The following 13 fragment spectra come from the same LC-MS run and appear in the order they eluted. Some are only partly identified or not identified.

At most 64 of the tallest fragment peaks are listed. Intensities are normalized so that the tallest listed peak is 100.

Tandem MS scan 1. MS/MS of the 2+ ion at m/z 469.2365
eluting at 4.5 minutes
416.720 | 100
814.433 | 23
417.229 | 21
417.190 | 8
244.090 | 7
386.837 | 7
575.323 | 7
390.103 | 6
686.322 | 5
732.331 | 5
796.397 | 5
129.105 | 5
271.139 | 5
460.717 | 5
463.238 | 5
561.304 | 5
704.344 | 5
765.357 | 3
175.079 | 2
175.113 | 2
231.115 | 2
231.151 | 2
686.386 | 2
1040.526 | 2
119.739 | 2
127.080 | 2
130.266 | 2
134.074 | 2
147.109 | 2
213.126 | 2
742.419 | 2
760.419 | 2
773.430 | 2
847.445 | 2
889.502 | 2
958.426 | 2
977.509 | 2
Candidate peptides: no reliable match

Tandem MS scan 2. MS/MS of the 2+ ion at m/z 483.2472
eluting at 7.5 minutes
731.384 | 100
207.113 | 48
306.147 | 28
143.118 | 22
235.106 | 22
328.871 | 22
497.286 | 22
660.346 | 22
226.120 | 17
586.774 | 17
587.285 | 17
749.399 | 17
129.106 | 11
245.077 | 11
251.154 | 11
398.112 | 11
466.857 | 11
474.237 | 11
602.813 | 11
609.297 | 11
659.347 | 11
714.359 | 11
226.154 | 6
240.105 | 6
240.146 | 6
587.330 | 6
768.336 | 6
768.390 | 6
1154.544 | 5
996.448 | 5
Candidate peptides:
  SFAYVHNK, probability 0.45
Fragment ions:
* 207.11 = a2
* 235.11 = b2
* 306.15 = b3
* 474.24 = p-H2O(2+)
* 497.29 = y4
* 660.35 = y5
* 714.36 = y6-NH3
* 731.38 = y6

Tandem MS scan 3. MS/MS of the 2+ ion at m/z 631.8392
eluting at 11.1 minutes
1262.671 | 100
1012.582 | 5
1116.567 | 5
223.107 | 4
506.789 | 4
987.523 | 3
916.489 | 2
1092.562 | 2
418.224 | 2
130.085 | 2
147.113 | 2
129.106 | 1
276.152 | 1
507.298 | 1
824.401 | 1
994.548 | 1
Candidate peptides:
  SYPVRELAAEK, probability 0.95
Formula: C56H91N15O18
Precursor error: -2.2 ppm
Fragment ions:
* 130.09 = y1-NH3
* 147.11 = y1
* 223.11 = a2
* 276.15 = y2
* 418.22 = y4
* 506.79 = y9(2+)
* 916.49 = b8
* 987.52 = b9
* 1012.58 = y9
* 1116.57 = b10
* 1262.67 = p

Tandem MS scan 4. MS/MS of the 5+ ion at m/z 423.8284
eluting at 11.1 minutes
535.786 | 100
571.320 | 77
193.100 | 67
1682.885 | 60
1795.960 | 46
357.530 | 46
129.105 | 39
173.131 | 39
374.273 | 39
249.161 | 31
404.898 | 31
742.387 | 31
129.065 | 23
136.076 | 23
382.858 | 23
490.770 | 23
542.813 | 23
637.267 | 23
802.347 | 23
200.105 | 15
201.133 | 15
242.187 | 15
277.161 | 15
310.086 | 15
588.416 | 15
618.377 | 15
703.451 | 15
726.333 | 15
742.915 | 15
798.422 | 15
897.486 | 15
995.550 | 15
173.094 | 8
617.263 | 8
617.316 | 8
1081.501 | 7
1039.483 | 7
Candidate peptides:
  VGYIAQHALQHVEQHKEK, probability 0.80
Fragment ions:
* 129.11 = a2
* 136.08 = imm Y
* 742.39 = y12(2+)
* 798.42 = y6
* 897.49 = y7
* 1682.89 = y14
* 1795.96 = y15

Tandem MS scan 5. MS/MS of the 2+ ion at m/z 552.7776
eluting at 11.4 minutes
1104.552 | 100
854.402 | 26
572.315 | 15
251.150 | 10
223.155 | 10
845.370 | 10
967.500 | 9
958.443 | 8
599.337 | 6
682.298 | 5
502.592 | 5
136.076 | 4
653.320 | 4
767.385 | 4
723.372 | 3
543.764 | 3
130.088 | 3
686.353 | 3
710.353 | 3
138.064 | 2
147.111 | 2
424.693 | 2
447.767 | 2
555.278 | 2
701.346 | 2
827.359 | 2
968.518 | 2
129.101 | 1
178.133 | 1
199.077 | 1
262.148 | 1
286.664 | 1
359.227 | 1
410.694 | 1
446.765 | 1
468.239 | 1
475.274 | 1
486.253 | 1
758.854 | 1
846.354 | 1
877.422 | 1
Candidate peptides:
  HLMEGNYIK, probability 0.90
Formula: C49H77N13O14S
Precursor error: -2.5 ppm
Fragment ions:
* 129.10 = y1-H2O
* 130.09 = y1-NH3
* 136.08 = imm Y
* 147.11 = y1
* 223.16 = a2
* 251.15 = b2
* 543.76 = p-H2O(2+)
* 682.30 = b6
* 723.37 = y6
* 827.36 = b7-H2O
* 845.37 = b7
* 854.40 = y7
* 958.44 = b8
* 967.50 = y8
* 1104.55 = p

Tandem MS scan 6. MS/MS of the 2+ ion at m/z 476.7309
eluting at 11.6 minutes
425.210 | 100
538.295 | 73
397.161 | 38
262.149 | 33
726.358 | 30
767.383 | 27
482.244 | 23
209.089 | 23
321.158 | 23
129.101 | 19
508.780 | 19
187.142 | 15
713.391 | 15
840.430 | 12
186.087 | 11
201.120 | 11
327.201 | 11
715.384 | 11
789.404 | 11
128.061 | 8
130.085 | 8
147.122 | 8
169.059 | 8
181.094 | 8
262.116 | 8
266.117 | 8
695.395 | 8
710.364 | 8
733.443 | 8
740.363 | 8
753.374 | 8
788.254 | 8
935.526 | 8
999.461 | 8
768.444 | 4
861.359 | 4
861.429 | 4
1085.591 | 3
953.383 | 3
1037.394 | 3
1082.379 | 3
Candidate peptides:
  EPGMIYSR, probability 0.75
Fragment ions:
* 209.09 = b2-H2O
* 262.15 = y2
* 266.12 = b3-H2O
* 397.16 = b4-H2O
* 425.21 = y3
* 538.30 = y4
* 726.36 = y6

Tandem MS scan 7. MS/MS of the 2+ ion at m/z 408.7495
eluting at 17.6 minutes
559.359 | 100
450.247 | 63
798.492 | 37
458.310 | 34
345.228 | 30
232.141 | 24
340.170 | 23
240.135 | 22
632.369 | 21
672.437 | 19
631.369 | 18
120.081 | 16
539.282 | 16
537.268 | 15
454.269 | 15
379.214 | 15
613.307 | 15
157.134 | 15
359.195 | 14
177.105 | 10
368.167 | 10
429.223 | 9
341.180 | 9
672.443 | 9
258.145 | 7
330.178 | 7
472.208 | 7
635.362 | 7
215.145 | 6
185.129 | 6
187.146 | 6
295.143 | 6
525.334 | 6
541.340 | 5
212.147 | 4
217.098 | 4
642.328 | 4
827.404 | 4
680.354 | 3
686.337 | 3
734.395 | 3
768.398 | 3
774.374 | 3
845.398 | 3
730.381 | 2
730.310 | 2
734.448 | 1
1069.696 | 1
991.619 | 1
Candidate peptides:
  GSLTILGR, probability 0.95
Formula: C35H65N11O11
Precursor error: -2.5 ppm
Fragment ions:
* 232.14 = y2
* 240.14 = b3-H2O
* 258.15 = b3
* 341.18 = b4-H2O
* 345.23 = y3
* 359.20 = b4
* 454.27 = b5-H2O
* 458.31 = y4
* 541.34 = y5-H2O
* 559.36 = y5
* 672.44 = y6

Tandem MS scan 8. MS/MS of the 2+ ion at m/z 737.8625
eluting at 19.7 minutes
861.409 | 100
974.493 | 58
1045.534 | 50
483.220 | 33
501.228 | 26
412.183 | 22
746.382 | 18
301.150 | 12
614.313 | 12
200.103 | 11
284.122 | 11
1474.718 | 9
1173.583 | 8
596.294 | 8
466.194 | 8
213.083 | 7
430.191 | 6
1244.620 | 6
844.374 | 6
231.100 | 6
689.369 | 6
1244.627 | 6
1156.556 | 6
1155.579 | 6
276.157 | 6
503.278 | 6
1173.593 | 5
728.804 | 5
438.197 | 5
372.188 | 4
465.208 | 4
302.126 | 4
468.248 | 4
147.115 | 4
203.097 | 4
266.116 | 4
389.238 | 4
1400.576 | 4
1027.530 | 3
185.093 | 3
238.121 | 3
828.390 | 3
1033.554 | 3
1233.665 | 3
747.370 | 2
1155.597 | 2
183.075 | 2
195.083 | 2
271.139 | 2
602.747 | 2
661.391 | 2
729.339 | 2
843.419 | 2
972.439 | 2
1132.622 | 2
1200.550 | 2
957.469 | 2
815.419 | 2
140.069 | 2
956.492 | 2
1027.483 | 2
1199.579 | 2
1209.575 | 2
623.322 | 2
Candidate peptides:
  KGEDIENYIHEK, probability 0.35
Fragment ions:
* 147.12 = y1
* 276.16 = y2
* 412.18 = b4-H2O
* 430.19 = b4
* 689.37 = y5
* 729.34 = p-NH3(2+)
* 1027.53 = y8-H2O
* 1045.53 = y8
* 1199.58 = b10
* 1474.72 = p

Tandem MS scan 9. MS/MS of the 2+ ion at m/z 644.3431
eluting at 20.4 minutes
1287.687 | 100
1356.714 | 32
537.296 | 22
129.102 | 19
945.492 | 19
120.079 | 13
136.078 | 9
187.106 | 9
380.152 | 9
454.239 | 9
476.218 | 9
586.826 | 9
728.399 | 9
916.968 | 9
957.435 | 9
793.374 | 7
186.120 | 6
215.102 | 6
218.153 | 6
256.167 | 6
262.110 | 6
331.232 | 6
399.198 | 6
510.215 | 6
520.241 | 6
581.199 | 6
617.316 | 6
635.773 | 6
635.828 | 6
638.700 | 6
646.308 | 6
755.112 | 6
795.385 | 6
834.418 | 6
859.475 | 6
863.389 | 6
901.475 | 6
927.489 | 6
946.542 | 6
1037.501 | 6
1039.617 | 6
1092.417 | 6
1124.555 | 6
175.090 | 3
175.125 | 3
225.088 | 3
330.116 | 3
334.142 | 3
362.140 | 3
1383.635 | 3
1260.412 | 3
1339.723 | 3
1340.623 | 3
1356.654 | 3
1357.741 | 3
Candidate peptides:
  DVKEDLDAALAK, probability 0.80
Fragment ions:
* 129.10 = y1-H2O
* 187.11 = a2
* 215.10 = b2
* 218.15 = y2
* 256.17 = int AAL
* 331.23 = y3
* 537.30 = y10(2+)
* 586.83 = y11(2+)
* 635.83 = p-NH3(2+)
* 927.49 = y9-H2O
* 945.49 = y9
* 957.44 = b9
* 1124.56 = b11-NH3

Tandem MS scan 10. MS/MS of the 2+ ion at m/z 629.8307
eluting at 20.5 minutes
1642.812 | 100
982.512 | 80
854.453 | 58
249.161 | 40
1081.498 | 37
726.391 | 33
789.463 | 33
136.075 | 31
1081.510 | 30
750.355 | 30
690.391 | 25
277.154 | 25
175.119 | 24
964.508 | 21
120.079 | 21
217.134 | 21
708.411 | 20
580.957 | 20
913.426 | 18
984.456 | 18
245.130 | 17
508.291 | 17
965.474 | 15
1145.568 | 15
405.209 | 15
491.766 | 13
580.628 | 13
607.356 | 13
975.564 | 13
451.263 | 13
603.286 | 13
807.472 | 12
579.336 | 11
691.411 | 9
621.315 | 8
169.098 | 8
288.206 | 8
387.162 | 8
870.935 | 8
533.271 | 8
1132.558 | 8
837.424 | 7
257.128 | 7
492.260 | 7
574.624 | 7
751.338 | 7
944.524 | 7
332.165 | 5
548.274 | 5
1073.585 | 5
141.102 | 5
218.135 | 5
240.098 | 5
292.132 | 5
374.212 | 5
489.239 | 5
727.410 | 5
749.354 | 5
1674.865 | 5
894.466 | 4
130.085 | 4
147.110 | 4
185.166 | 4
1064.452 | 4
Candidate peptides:
  LYQQFQYIR, probability 0.99
Formula: C60H87N15O15
Precursor error: -3.0 ppm
Fragment ions:
* 120.08 = imm F
* 136.08 = imm Y
* 175.12 = y1
* 249.16 = a2
* 277.15 = b2
* 288.21 = y2
* 405.21 = b3
* 451.26 = y3
* 491.77 = y7(2+)
* 533.27 = b4
* 579.34 = y4
* 621.32 = p-NH3(2+)
* 726.39 = y5
* 837.42 = y6-NH3
* 854.45 = y6
* 965.47 = y7-NH3
* 982.51 = y7
* 1145.57 = y8

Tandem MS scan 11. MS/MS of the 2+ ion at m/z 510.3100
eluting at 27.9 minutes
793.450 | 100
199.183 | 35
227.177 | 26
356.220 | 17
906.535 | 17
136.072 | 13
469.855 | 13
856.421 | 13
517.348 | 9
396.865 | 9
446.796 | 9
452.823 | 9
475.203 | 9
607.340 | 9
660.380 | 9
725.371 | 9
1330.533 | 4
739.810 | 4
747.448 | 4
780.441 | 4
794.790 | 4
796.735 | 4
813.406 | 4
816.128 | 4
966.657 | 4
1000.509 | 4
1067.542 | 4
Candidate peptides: none found

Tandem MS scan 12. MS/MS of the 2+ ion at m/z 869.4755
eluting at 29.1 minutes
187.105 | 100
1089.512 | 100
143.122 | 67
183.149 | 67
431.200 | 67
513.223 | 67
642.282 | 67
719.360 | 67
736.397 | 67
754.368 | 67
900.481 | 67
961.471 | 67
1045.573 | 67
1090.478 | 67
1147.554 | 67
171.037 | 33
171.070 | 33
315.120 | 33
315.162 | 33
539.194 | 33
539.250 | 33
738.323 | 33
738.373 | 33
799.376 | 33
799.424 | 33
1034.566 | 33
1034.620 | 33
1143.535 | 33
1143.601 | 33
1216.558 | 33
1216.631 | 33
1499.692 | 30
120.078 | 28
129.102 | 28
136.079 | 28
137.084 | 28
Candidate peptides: no reliable match

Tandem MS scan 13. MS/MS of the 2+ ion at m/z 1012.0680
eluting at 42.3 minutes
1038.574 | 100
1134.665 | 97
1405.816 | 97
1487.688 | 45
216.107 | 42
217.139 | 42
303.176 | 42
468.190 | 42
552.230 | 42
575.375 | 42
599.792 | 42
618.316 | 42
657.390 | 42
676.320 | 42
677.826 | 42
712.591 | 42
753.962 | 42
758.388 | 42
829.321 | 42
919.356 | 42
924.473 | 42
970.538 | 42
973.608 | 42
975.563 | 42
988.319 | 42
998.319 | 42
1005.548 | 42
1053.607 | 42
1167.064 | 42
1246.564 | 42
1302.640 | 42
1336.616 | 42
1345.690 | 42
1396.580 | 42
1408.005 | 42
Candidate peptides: no confident match

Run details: Sample details: organism: Schwanniomyces etchellsii; strain: CECT 11406; material: yeast cells. Proteolysis was carried out with trypsin. The data come from TripleTOF 6600+.